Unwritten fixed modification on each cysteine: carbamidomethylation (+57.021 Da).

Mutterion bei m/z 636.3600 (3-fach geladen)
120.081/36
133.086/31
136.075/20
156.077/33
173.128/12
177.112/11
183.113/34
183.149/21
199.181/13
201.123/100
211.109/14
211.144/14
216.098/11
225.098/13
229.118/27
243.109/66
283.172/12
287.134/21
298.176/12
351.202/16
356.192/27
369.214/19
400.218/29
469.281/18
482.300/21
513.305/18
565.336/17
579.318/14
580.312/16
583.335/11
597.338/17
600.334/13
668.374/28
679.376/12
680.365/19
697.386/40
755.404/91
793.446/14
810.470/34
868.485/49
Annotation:
  156.077 y1
  243.109 y2
  356.192 y3
  469.281 y4
  597.338 y5
  668.374 y6
  755.404 y7
  868.485 y8
  229.118 b2
  225.098 y2-H2O
  580.312 y5-NH3
  211.109 b2-H2O
  579.318 b6-H2O
  793.446 b8-H2O
  201.123 a2
  298.176 a3
  183.149 internal PL-CO
  211.144 internal PL
  216.098 internal TN
  287.134 internal SAQ
  369.214 internal PLSA
  400.218 internal ALTN
  482.300 internal PLSAL
Assignment: EVPLSALTNILSAQLISH isolated at M+1
ID confidence: highly likely, 85%
Modified residues: none
Elemental formula: C85H144N22O27
Backbone bonds with an ion: 9 of 17
Source protein: Plasminogen activator inhibitor 1 (SERPINE1, P05121)
Neutral mass: 1906.058 Da (M+1 peak)
Order not fixed by the main ion series: E1-V2, P3-I10

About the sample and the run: The sample analysed here came from Homo sapiens. Recorded for this sample: strain: RPE-1; material: cells; time: 32 h chase. These are HCD spectra.